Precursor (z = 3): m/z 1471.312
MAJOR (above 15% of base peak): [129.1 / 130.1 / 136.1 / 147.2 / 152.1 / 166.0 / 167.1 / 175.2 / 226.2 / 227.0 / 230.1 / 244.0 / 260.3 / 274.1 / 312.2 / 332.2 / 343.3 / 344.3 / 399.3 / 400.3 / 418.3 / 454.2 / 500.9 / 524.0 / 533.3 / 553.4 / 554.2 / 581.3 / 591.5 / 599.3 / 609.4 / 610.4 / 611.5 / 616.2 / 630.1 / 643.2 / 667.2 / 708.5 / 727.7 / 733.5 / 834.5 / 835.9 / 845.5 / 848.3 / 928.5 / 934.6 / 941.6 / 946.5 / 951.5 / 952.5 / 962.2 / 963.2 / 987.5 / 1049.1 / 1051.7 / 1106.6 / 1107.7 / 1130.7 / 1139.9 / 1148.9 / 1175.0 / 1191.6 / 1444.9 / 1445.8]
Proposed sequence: no peptide assigned

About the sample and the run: The sample under study is from Mus musculus. Analysis was carried out on Orbitrap Fusion Lumos. Fragment masses are of low resolution, good to about 0.5 m/z.